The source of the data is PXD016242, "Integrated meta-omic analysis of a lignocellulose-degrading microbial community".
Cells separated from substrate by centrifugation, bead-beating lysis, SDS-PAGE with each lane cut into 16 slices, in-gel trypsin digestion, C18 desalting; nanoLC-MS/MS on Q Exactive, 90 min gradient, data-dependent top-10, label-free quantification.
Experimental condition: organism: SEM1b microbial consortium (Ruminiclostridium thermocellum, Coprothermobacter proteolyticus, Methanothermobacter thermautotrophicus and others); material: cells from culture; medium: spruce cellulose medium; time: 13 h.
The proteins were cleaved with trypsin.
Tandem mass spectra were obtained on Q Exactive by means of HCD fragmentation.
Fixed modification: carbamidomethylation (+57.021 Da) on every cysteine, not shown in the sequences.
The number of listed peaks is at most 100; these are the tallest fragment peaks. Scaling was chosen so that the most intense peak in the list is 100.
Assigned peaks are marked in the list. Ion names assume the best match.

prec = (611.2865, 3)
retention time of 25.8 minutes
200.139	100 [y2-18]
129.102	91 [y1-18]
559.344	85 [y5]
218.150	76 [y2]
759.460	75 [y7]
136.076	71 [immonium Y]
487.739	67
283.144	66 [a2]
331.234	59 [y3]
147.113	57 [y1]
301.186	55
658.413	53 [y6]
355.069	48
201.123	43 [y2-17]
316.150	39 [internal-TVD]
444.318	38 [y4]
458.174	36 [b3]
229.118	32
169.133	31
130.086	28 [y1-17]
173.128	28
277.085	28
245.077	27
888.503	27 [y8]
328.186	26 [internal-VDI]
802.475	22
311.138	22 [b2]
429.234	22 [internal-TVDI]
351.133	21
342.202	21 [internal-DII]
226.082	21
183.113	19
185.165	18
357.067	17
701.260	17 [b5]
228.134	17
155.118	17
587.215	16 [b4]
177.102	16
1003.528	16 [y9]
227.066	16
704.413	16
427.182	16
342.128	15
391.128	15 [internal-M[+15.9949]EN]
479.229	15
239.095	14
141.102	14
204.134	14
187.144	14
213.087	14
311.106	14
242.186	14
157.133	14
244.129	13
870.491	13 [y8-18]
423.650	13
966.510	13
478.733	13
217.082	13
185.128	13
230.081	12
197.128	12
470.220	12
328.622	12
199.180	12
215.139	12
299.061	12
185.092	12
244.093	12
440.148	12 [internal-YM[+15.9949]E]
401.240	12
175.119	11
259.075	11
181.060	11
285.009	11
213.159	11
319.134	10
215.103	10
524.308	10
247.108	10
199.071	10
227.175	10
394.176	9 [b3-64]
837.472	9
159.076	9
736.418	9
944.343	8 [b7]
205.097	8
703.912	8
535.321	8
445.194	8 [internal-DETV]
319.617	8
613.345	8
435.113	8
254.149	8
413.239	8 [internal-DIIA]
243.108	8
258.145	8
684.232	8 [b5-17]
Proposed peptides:
#1 FYM[+15.9949]ENQDETVDIIAK | secure, 99%
Mods: oxidation on M3
Chemical formula: C80H122N18O29S
Explained intensity: 52%
Backbone bonds with an ion: 13 of 14
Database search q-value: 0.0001
Protein match: Extracellular solute-binding protein family 3 (Cthe_2789, A3DJ59)
Protein positions: 263-277
Protein's organism: Acetivibrio thermocellus
Neutral mass: 1830.838 Da
Stretches of unproven order: F1-Y2